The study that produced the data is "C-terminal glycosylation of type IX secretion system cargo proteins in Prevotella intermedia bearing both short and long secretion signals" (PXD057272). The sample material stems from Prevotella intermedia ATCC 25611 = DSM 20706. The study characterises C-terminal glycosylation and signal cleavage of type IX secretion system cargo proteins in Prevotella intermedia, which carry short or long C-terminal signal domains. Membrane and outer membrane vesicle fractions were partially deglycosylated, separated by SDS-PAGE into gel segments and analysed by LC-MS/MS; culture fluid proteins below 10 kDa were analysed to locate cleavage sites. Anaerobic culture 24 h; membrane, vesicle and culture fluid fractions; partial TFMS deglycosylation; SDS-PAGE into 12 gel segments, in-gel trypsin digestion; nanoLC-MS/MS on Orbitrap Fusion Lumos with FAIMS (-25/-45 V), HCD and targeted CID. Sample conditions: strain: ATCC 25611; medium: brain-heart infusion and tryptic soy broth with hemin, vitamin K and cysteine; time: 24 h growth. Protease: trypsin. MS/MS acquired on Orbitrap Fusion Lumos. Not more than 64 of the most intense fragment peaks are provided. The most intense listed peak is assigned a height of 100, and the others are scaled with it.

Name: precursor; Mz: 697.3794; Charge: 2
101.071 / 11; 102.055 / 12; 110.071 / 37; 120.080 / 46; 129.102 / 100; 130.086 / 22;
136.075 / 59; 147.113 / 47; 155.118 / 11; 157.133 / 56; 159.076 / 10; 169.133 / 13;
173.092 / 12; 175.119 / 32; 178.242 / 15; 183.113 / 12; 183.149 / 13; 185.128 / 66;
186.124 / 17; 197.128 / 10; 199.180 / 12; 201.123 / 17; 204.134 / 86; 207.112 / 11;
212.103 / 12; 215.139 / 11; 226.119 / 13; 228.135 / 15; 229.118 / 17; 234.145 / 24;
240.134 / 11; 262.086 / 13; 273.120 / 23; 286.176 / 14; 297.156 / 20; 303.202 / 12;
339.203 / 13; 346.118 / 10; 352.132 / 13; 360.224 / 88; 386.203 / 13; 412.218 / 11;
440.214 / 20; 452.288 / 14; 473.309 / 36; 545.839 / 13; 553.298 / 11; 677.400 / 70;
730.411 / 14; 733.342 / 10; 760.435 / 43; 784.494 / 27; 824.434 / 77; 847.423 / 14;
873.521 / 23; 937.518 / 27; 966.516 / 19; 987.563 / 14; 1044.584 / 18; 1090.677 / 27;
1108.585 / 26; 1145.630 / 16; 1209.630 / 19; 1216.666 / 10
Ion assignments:
m/z 147.11: y1
m/z 204.13: y2
m/z 303.20: y3
m/z 360.22: y4
m/z 473.31: y5
m/z 677.40: y7
m/z 339.20: y7++
m/z 824.43: y8
m/z 937.52: y9
m/z 1108.59: y11
m/z 1209.63: y12
m/z 185.13: b2
m/z 286.18: b3
m/z 129.10: y1-H2O
m/z 130.09: y1-NH3
m/z 186.12: y2-H2O
m/z 760.44: y8-CH4SO
m/z 873.52: y9-CH4SO
m/z 987.56: y10-CH4SO
m/z 1044.58: y11-CH4SO
m/z 1145.63: y12-CH4SO
m/z 1216.67: y13-CH4SO
m/z 440.21: b5-NH3
m/z 553.30: b6-NH3
m/z 157.13: a2
m/z 159.08: int TG
m/z 173.09: int AT
m/z 228.14: int NI
m/z 273.12: int TGN
m/z 352.13: int M[Oxidation]GF
m/z 386.20: int TGNI
m/z 120.08: imm F
Top candidate: IATGNIM[Oxidation]GFIGVGK (0.99)
Modifications: oxidation on M7
Molecular formula: C62H104N16O18S
Theoretical neutral mass: 1392.7435 Da
Error: +0.5 ppm
Cleavages seen: 10 of 13
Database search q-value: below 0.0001
Neutral mass: 1392.744 Da
Order not fixed by the main ion series: I1-A2, G4-N5, G8-F9